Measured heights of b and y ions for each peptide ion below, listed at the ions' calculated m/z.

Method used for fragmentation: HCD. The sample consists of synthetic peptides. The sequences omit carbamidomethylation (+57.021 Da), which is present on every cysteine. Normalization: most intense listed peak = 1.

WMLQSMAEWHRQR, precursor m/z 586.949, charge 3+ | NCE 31
BEGIN PEAKS
175.1190/0.10 (y1)
303.1775/0.02 (y2)
318.1271/0.09 (b2)
391.7121/0.06 (y5^2)
431.2112/0.02 (b3)
491.7519/0.03 (y7^2)
557.2722/0.05 (y8^2)
600.7882/0.26 (y9^2)
664.8174/0.34 (y10^2)
721.3595/1.00 (y11^2)
782.4169/0.02 (y5)
786.8798/0.55 (y12^2)
END PEAKS

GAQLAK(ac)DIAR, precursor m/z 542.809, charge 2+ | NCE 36
BEGIN PEAKS
129.0659/0.24 (b2)
175.1190/0.16 (y1)
246.1561/0.10 (y2)
257.1244/0.29 (b3)
322.6899/0.04 (y5^2)
358.2085/0.04 (y6^2)
359.2401/0.30 (y3)
370.2085/0.03 (b4)
474.2671/0.31 (y4)
644.3726/0.41 (y5)
715.4097/1.00 (y6)
828.4938/0.66 (y7)
956.5524/0.07 (y8)
END PEAKS

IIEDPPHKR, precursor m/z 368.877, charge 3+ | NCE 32
BEGIN PEAKS
175.1190/0.19 (y1)
220.6400/0.13 (y3^2)
227.1754/0.05 (b2)
269.1664/0.32 (y4^2)
303.2139/0.08 (y2)
317.6928/1.00 (y5^2)
375.2063/0.02 (y6^2)
439.7276/0.01 (y7^2)
440.2728/0.16 (y3)
496.2696/0.02 (y8^2)
537.3256/0.63 (y4)
634.3784/0.68 (y5)
749.4053/0.02 (y6)
878.4479/0.01 (y7)
END PEAKS

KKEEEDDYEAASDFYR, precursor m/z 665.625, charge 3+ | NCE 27
BEGIN PEAKS
129.1022/0.06 (b2^2)
175.1190/0.07 (y1)
257.1972/0.03 (b2)
338.1823/0.06 (y2)
344.1585/0.04 (y5^2)
379.6770/0.04 (y6^2)
380.1796/0.03 (b6^2)
386.2398/0.03 (b3)
415.1956/0.03 (y7^2)
437.6931/0.19 (b7^2)
479.7169/0.02 (y8^2)
485.2507/0.29 (y3)
515.2824/0.05 (b4)
519.2247/0.19 (b8^2)
583.7460/0.53 (b9^2)
600.2776/0.33 (y4)
619.2646/0.49 (b10^2)
644.3250/0.07 (b5)
654.7831/0.18 (b11^2)
687.3097/1.00 (y5)
698.2991/0.04 (b12^2)
755.8126/0.04 (b13^2)
758.3468/0.82 (y6)
759.3519/0.35 (b6)
829.3839/0.91 (y7)
874.3788/0.24 (b7)
958.4265/0.24 (y8)
1037.4421/0.15 (b8)
1121.4899/0.02 (y9)
1166.4847/0.11 (b9)
1237.5219/0.04 (b10)
END PEAKS

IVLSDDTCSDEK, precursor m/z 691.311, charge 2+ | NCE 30
BEGIN PEAKS
147.1128/0.02 (y1)
213.1598/0.78 (b2)
276.1554/0.05 (y2)
326.2438/0.07 (b3)
391.1823/0.04 (y3)
413.2758/0.02 (b4)
478.2144/0.08 (y4)
585.2350/0.06 (y10^2)
638.2450/0.09 (y5)
739.2927/0.14 (y6)
854.3196/0.13 (y7)
969.3466/0.27 (y8)
1056.3787/0.78 (y9)
1169.4626/1.00 (y10)
1268.5311/0.10 (y11)
END PEAKS

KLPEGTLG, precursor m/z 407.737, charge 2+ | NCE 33
BEGIN PEAKS
189.1234/1.00 (y2)
242.1863/0.38 (b2)
339.2391/0.03 (b3)
525.3031/0.31 (b5)
573.2878/0.28 (y6)
626.3508/1.00 (b6)
END PEAKS